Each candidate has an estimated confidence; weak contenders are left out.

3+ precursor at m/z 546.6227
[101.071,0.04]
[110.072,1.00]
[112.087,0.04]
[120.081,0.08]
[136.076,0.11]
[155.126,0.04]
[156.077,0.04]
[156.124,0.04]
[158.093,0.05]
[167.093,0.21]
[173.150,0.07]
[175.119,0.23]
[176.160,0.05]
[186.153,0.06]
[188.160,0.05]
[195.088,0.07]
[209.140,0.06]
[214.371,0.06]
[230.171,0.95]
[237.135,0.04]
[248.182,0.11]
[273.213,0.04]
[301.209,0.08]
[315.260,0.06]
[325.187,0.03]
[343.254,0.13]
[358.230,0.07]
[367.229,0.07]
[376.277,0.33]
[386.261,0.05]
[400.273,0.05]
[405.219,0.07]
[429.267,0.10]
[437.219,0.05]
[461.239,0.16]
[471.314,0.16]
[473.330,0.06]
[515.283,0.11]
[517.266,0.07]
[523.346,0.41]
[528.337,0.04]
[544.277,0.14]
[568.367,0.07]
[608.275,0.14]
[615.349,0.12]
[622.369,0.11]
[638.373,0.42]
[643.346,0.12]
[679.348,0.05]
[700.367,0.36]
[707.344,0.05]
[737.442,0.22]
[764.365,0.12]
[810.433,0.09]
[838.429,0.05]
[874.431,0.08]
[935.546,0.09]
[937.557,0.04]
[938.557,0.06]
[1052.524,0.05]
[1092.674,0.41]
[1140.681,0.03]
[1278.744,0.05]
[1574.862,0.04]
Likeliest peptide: [+229.1629]-AC[+57.0215]M[+15.9949]VGHVDFK[+229.1629], secure
Modified residues: a TMT 6/10/11-plex tag on the N-terminus, carbamidomethylation on C2, oxidation on M3 and a TMT 6/10/11-plex tag on K10; Formula: C66[13C]8H118N16[15N]2O19S2; Calculated monoisotopic mass: 1636.8471 Da; Error: -0.5 ppm; Intensity explained: 55%; Bonds covered: 9 of 9; Protein match: Dual E2 ubiquitin-conjugating enzyme/E3 ubiquitin-protein ligase BIRC6 (BIRC6, Q9NR09); Residues: 1098-1107; Neutral mass: 1636.846 Da; Order not shown by the fragments: none
Identified fragments: imm(H) at 110.07; whole tag at 230.17; y3 at 638.37; y2 at 523.35; b5-CH4SO at 700.37; y1 at 376.28; y4 at 737.44; b2 at 461.24; b3-CH4SO at 544.28; b3 at 608.28; b4-CH4SO at 643.35; b5 at 764.37; imm(F) at 120.08; b1 at 301.21; b4 at 707.34; a4 at 679.35; a1 at 273.21

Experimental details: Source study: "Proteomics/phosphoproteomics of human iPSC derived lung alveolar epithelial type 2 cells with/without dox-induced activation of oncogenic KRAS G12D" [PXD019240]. The sample comes from Homo sapiens. The protein sample was treated with trypsin for digestion. For these measurements the instrument was Q Exactive HF-X. Fragment peaks have been charge-reduced to 1+ wherever their charge could be determined.